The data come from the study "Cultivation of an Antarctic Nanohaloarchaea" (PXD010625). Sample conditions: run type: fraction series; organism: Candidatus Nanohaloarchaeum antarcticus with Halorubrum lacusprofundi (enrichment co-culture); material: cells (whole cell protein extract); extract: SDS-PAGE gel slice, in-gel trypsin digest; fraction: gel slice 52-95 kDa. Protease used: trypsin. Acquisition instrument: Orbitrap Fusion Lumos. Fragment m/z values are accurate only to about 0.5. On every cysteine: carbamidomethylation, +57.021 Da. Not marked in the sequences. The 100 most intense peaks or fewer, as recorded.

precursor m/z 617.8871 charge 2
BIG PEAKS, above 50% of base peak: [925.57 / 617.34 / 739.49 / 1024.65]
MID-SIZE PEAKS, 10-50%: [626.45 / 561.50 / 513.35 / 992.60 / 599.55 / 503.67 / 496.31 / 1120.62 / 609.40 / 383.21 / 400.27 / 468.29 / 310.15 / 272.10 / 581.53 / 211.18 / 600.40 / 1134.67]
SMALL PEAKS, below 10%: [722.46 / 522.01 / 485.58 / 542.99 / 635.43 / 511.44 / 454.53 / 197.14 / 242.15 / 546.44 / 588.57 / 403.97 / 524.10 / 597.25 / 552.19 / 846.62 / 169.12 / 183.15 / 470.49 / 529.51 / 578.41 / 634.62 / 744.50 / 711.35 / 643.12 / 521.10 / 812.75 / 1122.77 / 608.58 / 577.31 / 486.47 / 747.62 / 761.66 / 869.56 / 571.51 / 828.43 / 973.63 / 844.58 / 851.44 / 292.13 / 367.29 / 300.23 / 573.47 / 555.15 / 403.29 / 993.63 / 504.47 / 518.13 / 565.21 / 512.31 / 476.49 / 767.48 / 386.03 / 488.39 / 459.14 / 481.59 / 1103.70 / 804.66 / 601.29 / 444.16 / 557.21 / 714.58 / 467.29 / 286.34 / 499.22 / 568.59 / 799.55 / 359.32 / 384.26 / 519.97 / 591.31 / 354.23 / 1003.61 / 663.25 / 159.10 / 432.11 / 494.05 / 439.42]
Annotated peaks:
immonium W 159.10
a(2)+ 183.15
b(2)+ 211.18
y(2)+ 272.10
b(3)-H2O+ 292.13
b(3)+ 310.15
y(3)-NH3+ 383.21
y(3)-NH3+ iso1 384.26
y(3)+ 400.27
a(4)+ 468.29
b(4)+ 496.31
y(4)+ 513.35
y(9)++ 561.50
b(5)-H2O+ 591.31
y(5)+ 626.45
b(6)+ 722.46
y(6)+ 739.49
y(7)+ 925.57
y(8)+ 1024.65
y(9)-H2O+ 1103.70
Peptide: LPVWLLLQPR
P(correct): 99%
Not ruled out: -
Molecular formula: C61H99N15O12; Precursor error: -0.1 ppm; Intensity explained: 44%; Cleavages seen: 8 of 9; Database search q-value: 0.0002; Precursor neutral mass: 1233.760 Da; Order taken from the database: P9-R10